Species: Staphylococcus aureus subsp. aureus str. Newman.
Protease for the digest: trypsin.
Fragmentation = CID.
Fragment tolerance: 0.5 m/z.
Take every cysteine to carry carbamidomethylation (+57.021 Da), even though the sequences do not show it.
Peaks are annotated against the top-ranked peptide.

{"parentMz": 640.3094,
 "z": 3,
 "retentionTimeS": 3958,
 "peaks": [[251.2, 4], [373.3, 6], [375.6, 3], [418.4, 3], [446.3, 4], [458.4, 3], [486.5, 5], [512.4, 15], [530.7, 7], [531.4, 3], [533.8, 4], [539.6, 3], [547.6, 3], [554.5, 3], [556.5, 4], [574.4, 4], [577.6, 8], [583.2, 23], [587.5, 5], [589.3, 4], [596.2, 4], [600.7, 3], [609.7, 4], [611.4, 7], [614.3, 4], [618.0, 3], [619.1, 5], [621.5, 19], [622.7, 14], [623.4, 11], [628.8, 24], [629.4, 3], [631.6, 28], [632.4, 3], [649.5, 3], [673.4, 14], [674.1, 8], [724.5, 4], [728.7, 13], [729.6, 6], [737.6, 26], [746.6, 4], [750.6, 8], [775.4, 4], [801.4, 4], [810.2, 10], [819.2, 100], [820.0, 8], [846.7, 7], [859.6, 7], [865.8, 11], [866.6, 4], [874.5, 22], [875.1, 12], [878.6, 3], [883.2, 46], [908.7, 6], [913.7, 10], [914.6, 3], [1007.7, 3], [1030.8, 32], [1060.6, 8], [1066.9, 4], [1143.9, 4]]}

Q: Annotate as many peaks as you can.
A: 446.3 is b4, 574.4 is b5, 587.5 is y9++, 621.5 is y15+++, 649.5 is y5, 673.4 is y11++, 728.7 is y12-H2O++ or b7-H2O, 737.6 is y12++, 746.6 is b7, 810.2 is b14-H2O++ or y13-H2O++, 819.2 is y13++ or b14++, 859.6 is b8, 883.2 is y14++ or b15++, 913.7 is y7, 914.6 is y7 isotope, 1060.6 is y8

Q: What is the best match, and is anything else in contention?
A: {"GPQYQTAIFYTNDHQK[Label:13C(6)15N(2)]": 0.99}